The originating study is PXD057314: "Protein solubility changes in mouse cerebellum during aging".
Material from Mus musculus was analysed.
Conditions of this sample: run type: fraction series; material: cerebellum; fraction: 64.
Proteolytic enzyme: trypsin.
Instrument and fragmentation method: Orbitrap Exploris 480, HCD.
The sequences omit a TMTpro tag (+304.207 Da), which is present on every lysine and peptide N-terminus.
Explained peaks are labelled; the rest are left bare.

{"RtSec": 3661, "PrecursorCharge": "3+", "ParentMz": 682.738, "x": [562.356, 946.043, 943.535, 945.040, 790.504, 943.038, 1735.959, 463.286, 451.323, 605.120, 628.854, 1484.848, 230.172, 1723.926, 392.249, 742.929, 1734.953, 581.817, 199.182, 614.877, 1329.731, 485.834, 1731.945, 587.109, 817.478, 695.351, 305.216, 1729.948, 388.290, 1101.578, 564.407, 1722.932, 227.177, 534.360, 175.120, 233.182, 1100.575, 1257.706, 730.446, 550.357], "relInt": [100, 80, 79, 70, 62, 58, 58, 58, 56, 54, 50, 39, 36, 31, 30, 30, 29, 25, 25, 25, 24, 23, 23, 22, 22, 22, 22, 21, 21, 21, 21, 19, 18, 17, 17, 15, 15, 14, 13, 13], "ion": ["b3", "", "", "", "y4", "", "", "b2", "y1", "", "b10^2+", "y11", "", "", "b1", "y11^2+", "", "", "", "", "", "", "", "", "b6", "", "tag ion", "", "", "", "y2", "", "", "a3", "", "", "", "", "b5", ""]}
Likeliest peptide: SAVPASPARDPELK
Confidence: high, 99%
Modified residues: only the fixed ones | Formula: C78[13C]14H154N20[15N]4O27 | Monoisotopic mass: 2045.1766 Da | Intensity explained: 38% | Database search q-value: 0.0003 | Protein: Distal membrane-arm assembly complex protein 1 (Dmac1, Q9CQ00) | Neutral mass: 2045.192 Da | Residues whose order the peaks leave open: P4-A5, P7-D10, P11-E12